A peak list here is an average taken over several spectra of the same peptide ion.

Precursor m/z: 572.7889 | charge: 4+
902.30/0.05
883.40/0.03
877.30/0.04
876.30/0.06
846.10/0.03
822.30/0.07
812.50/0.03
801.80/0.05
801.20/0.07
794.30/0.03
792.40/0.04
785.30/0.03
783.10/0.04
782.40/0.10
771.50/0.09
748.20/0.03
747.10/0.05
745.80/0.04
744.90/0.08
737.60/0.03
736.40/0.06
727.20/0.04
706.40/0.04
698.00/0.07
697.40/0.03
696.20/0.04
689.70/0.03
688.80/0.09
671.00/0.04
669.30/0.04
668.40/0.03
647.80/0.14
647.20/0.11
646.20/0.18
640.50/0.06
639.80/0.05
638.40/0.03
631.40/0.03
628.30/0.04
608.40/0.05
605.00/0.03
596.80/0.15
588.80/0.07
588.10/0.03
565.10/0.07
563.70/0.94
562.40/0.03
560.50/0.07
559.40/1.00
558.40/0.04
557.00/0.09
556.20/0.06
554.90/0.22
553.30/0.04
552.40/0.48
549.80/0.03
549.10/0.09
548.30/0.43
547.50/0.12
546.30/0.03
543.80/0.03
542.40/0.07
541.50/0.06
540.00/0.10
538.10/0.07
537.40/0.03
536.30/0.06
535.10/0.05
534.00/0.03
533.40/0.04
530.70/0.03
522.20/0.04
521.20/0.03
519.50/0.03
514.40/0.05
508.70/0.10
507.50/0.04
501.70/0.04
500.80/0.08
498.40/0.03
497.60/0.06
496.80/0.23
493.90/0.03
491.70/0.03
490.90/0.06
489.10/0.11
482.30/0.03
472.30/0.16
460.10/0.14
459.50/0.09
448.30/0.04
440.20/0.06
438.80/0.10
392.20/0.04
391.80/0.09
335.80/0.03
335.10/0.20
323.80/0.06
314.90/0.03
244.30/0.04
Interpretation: HRYPDLPITVTTM[+15.9949]TPTGSER (prob. 99%)
Molecular formula: C98H158N28O33S; Calculated mass: 2287.1267 Da; Protein match: 3-deoxy-D-manno-octulosonic acid transferase (waaA, P0AC75); Position in protein: 73-92
Marked peaks:
b5 2+	335.10
b6 2+	391.80
b8 2+	496.80
b9 2+	547.50
b14 3+	548.30
b10 2+	596.80
y6	646.20
b11 2+	647.80
b5	669.30
b12-H2O 2+	688.80
y14-H2O 2+	744.90
b13 2+	771.50
b6	782.40

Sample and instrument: The sample originates from Escherichia coli. Fragment ions were generated by CID. MS2 resolution: low (0.5 m/z tolerance).